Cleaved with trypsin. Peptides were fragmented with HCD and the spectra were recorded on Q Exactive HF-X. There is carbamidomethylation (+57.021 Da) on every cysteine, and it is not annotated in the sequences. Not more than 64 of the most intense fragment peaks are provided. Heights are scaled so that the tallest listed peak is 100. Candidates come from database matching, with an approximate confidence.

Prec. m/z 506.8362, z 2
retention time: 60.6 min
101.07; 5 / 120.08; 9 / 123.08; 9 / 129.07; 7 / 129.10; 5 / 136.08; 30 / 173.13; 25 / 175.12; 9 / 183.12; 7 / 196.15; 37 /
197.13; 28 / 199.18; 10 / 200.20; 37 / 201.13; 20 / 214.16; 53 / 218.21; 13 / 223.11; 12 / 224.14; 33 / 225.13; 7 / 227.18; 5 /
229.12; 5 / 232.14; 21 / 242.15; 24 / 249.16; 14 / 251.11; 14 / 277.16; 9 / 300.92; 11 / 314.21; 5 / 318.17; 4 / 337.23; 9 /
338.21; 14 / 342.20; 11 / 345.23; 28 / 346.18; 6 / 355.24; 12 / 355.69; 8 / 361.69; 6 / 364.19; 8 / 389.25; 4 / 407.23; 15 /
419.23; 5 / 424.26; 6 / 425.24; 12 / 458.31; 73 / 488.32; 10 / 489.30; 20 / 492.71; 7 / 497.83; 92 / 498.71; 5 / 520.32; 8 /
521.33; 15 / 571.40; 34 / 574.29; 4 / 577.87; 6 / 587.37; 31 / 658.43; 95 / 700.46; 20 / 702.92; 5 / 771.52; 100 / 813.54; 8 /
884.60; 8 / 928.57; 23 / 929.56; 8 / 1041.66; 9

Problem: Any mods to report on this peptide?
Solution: Modifications to report: none.

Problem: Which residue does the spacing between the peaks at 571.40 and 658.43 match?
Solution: Gap: 87.03 | Match: serine (S) | Residue mass: 87.03

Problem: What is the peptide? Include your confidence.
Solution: QLLSILLGR (firm)

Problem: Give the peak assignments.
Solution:
y7 771.52
y6 658.43
precursor-H2O++ 497.83
y4 458.31
a2 214.16
y5 571.40
b2-H2O 224.14
y3 345.23
int. LS-CO 173.13
b2 242.15
y2 232.14
int. LS 201.13
b3-NH3 338.21
b4-NH3 425.24
b3 355.24
int. LL-CO 199.18
b3-H2O 337.23
y1 175.12
y8 884.60
b2-NH3 225.13
int. LS-H2O 183.12
b4-H2O 424.26
a1 101.07
int. LLS 314.21
int. LL 227.18

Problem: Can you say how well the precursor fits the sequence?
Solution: The calculated m/z equals 506.8293; accordingly, the error equals +13.6 ppm.

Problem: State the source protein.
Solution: MarR family transcriptional regulator (RAK27_04425, A0AAW9JN95, Carnobacterium maltaromaticum), residues 123 to 131.

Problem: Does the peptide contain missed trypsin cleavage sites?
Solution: No missed cleavages.

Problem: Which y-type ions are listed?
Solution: y1, y2, y3, y4, y5, y6, y7 and y8.